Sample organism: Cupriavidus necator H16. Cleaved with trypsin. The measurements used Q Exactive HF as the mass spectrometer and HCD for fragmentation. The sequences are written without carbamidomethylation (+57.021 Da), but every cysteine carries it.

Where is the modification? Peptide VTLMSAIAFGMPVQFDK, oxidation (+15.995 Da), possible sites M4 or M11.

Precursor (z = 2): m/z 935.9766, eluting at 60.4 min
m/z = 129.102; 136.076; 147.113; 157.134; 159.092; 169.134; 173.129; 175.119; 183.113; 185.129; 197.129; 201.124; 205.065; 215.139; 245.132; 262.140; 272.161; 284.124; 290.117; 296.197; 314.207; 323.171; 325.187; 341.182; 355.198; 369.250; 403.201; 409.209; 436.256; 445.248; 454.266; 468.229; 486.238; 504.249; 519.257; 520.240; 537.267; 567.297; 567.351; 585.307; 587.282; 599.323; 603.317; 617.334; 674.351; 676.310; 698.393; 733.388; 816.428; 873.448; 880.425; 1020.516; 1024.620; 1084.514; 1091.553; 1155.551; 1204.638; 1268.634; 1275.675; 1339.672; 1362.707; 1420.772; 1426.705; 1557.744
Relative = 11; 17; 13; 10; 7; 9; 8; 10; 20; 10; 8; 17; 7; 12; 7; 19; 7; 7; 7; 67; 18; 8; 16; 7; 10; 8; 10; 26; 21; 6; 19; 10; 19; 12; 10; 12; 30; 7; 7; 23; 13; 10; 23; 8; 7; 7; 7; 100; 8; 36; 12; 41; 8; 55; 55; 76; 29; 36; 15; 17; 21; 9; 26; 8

Checked against y9 at 1084.514, y10 at 1155.551 and y11 at 1268.634: M11 fits, no fit for M4. Modified at M11: VTLMSAIAFGM(+15.99)PVQFDK.

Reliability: firm
Matched peaks:
m/z 733.388: y6
m/z 1155.551: y10
m/z 296.197: b3-H2O
m/z 1091.553: y10-CH4SO
m/z 1084.514: y9
m/z 1020.516: y9-CH4SO
m/z 1268.634: y11
m/z 873.448: y8-CH4SO
m/z 537.267: y4
m/z 1204.638: y11-CH4SO
m/z 409.209: y3
m/z 1426.705: y13
m/z 603.317: b6
m/z 585.307: b6-H2O
m/z 1362.707: y13-CH4SO
m/z 183.113: b2-H2O
m/z 262.140: y2
m/z 314.207: b3
m/z 201.124: b2
m/z 1339.672: y12
m/z 325.187: int(PVQ)
m/z 1275.675: y12-CH4SO
m/z 147.113: y1
m/z 587.282: int(PVQFD)
m/z 215.139: int(TL)
m/z 880.425: y7
m/z 520.240: y4-NH3
m/z 129.102: y1-H2O
m/z 185.129: int(AI)
m/z 157.134: int(AI-CO)
m/z 519.257: y4-H2O
m/z 403.201: int(LMSA)
m/z 169.134: int(PV-CO)
m/z 816.428: y7-CH4SO
m/z 173.129: a2
m/z 197.129: int(PV)
m/z 1557.744: y14
m/z 290.117: int(MSA)
m/z 698.393: b7-H2O
m/z 245.132: int(LM)
m/z 272.161: int(SAI)
m/z 205.065: int(GM(+15.99))
m/z 445.248: b4